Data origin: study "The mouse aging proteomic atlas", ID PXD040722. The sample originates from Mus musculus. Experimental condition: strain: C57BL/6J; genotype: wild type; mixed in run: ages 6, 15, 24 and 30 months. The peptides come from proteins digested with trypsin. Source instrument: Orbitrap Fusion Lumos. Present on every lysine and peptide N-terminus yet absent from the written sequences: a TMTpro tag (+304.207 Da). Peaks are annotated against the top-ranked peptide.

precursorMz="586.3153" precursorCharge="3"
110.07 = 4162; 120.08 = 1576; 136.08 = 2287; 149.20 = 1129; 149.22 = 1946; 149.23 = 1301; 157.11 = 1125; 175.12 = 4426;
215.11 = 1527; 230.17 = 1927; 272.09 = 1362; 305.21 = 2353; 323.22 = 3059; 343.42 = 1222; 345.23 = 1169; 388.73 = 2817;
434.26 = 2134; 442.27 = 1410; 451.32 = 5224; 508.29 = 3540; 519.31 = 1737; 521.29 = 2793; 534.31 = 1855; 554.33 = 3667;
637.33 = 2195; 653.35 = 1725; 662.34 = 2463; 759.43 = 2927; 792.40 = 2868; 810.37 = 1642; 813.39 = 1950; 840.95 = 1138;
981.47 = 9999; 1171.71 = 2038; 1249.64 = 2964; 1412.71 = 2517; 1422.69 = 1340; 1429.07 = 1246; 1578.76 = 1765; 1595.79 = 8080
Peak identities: 175.12 = y(1) | 345.23 = y(3) | 508.29 = y(4) | 637.33 = y(5) | 981.47 = y(8) | 662.34 = y(11)²⁺ | 434.26 = b(1) | 521.29 = b(2) | 388.73 = b(4)²⁺ | 1249.64 = b(8) | 1412.71 = b(9) | 157.11 = y(1)-H2O | 215.11 = y(2)-NH3 | 810.37 = y(6)-NH3 | 759.43 = b(4)-NH3 | 136.08 = imm(Y) | 305.21 = cleaved tag
Possible identities:
1. ESVRPGW(+3.99)EYLGR, probability 90%
Calculated monoisotopic mass: 1755.9229 Da; Precursor mass error: +0.7 ppm; Matched intensity: 48%; Protein match: Protein-cysteine N-palmitoyltransferase HHAT-like protein (Hhatl, Q9D1G3); Species: Mus musculus; Precursor neutral mass: 1755.924 Da